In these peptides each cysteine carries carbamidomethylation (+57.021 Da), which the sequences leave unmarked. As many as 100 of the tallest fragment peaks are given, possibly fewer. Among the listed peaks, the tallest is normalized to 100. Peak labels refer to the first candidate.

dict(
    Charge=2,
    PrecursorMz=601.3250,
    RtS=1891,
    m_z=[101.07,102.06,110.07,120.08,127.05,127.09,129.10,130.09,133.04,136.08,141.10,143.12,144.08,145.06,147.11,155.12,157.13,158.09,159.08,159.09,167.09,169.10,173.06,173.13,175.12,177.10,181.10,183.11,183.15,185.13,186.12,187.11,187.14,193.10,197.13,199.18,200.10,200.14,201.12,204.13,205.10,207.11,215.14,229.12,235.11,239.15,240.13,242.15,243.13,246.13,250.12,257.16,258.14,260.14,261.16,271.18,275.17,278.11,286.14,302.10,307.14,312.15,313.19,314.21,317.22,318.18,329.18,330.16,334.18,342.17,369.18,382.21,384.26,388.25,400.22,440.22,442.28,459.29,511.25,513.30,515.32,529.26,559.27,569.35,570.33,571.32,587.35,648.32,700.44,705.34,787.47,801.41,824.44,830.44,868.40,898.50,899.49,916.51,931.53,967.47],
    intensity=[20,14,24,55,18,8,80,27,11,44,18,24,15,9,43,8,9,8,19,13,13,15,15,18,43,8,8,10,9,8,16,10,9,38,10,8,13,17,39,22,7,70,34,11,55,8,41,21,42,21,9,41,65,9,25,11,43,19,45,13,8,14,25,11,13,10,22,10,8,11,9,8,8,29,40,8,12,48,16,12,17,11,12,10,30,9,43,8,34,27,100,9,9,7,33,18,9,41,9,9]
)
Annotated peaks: 147.11 y1 +K; 275.17 y2 +Q; 388.25 y3 +I; 459.29 y4 +A; 587.35 y5 +Q; 700.44 y6 +I; 787.47 y7 +S; 916.51 y8 +E; 173.06 b2 +GD; 286.14 b3 +L; 129.10 y1-H2O; 130.09 y1-NH3; 257.16 y2-H2O; 570.33 y5-NH3; 898.50 y8-H2O; 899.49 y8-NH3; 145.06 a2; 258.14 a3; 312.15 LES-H2O internal; 313.19 IQA internal; 329.18 SIQ internal; 330.16 LES internal; 400.22 SIQA internal; 101.07 immonium Q; 102.06 immonium E
Top hit: GDLESIQAIQK
ID confidence: 0.99
Modified residues: none
Monoisotopic mass: 1200.6350 Da
Precursor error: +0.4 ppm
Matched intensity: 40%
From protein: Leucine-rich PPR motif-containing protein, mitochondrial (LRPPRC, F6YN63)
Residues: 1138-1148
Observed mass: 1200.635 Da
Order taken from the database: G1-D2

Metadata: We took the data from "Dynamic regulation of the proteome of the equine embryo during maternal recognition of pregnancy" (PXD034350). Sample organism: Equus caballus. Conditions of this sample: material: embryo (conceptus). Proteins were cut into peptides with trypsin. Spectra from Q Exactive HF, fragmentation method HCD.